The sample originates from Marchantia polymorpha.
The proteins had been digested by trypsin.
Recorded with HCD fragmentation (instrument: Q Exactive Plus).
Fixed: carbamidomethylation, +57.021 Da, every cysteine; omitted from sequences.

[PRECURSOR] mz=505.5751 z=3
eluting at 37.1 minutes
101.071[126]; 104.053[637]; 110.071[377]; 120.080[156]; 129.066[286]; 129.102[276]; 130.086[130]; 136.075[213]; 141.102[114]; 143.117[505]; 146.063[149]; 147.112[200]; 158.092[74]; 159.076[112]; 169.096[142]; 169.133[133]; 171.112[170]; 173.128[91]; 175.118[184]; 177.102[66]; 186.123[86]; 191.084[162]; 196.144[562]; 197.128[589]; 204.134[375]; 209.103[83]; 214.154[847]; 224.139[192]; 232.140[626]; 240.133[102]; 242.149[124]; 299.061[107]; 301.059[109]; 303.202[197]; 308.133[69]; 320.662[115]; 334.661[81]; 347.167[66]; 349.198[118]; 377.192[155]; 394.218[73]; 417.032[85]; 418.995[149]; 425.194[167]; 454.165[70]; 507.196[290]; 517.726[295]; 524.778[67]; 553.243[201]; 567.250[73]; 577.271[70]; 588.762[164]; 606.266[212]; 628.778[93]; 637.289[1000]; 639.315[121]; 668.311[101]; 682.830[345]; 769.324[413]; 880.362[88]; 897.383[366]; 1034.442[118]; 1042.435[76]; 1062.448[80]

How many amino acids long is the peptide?
It has 13 residues.

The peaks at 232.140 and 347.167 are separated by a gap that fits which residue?
The interval measures 115.027 and matches aspartate (D), residue mass 115.027.

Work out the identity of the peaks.
175.118 = y1, 232.140 = y2, 347.167 = y3, 507.196 = y4, 606.266 = y5, 769.324 = y6, 897.383 = y7, 1034.442 = y8, 517.726 = y8(2+), 553.243 = y9(2+), 588.762 = y10(2+), 637.289 = y11(2+), 425.194 = y11(3+), 242.149 = b2, 158.092 = y1-17, 880.362 = y7-17, 628.778 = y11-17(2+), 224.139 = b2-18, 101.071 = a1, 214.154 = a2, 141.102 = int(PA-28), 169.096 = int(PA), 209.103 = int(AH), 240.133 = int(PAA), 377.192 = int(PAAH), 668.311 = int(PAAHQY), 110.071 = imm(H), 136.075 = imm(Y)

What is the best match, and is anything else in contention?
QIPAAHQYVCDGR
Conf.: 99%
Competing matches: -